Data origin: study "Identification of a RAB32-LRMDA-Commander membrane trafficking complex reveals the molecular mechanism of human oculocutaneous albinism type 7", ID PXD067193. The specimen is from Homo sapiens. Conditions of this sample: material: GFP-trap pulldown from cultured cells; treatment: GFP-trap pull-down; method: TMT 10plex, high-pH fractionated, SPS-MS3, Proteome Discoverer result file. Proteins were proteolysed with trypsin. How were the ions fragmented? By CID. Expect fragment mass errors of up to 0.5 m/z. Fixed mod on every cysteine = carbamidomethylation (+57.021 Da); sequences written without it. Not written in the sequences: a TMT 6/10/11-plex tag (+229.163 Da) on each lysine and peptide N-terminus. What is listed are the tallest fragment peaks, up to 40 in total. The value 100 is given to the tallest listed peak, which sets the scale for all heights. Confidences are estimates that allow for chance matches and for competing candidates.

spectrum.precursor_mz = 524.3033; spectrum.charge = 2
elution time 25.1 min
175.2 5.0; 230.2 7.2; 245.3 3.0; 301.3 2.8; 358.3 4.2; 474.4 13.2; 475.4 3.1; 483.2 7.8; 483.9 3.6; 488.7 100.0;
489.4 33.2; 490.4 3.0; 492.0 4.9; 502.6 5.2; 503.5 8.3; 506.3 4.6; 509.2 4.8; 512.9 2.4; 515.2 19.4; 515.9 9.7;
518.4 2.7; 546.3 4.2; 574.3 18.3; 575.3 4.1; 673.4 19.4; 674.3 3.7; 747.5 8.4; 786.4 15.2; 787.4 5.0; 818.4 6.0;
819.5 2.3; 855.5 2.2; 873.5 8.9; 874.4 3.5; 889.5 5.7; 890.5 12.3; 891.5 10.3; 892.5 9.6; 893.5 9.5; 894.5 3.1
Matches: {"AGSEVISR": "very high, 99%"}
PTMs: only the fixed ones
Monoisotopic mass: 1046.5923 Da
Precursor error: -0.3 ppm
Matched intensity: 34%
Cleavages seen: 5 of 7
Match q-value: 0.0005
From protein: TRIO and F-actin-binding protein (TRIOBP, Q9H2D6)
Residues: 1923-1930
Taxon: Homo sapiens
Observed mass: 1046.592 Da
Ion assignments: 175.2 [y1] | 474.4 [y4] | 747.5 [y7] | 301.3 [b1] | 574.3 [b4] | 673.4 [b5] | 786.4 [b6] | 873.5 [b7] | 855.5 [b7-H2O] | 546.3 [a4] | 515.2 [precursor-H2O++] | 475.4 [y4 isotope] | 575.3 [b4 isotope] | 674.3 [b5 isotope] | 787.4 [b6 isotope] | 874.4 [b7 isotope]